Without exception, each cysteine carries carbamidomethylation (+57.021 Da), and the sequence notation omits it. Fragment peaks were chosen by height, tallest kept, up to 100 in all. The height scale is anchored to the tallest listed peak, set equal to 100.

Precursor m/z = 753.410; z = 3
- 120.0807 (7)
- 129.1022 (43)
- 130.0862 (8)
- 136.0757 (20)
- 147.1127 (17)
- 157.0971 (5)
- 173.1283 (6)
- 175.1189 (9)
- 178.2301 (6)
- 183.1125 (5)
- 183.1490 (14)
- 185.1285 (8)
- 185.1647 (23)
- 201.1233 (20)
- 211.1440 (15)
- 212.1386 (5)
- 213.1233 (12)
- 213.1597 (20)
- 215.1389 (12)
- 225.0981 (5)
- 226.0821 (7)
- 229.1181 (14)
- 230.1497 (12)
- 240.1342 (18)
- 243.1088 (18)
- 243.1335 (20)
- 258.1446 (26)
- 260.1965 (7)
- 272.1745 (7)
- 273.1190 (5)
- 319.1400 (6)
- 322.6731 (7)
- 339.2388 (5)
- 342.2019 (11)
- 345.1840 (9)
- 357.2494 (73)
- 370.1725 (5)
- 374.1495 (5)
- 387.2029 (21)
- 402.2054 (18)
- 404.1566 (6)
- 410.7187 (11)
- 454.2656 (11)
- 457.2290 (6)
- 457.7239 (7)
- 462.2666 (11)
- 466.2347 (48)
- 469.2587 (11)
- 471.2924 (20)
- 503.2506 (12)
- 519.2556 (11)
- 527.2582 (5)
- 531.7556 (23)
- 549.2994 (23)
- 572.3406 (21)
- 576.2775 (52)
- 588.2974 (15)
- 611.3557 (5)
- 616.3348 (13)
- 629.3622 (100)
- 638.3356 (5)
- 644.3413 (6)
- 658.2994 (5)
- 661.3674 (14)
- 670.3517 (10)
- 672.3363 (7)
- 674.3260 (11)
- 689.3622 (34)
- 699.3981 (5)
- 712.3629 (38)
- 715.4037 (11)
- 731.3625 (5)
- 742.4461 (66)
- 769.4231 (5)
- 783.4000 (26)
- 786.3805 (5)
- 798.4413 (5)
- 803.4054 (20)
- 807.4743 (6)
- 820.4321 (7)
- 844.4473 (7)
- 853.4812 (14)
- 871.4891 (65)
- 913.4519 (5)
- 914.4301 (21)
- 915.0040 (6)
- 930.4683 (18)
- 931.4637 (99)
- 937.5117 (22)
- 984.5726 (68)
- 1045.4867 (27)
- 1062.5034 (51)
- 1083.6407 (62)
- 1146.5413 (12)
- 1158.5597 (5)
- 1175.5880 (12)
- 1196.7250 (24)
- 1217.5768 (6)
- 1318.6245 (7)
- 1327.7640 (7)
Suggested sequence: unidentified
Neutral mass: 2257.208 Da

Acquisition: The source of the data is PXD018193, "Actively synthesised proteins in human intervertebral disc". The biological material was derived from Homo sapiens. Experimental condition: material: annulus fibrosus; treatment: ex vivo explant culture with heavy arginine and lysine in hypoxia (1% oxygen); time: 7 days; medium: arginine- and lysine-free alpha-MEM with 10% dialysed FBS, Arg6 and Lys4. The proteins underwent trypsin digestion. The peptide ions were fragmented by HCD; the mass spectrometer was Orbitrap Fusion Lumos.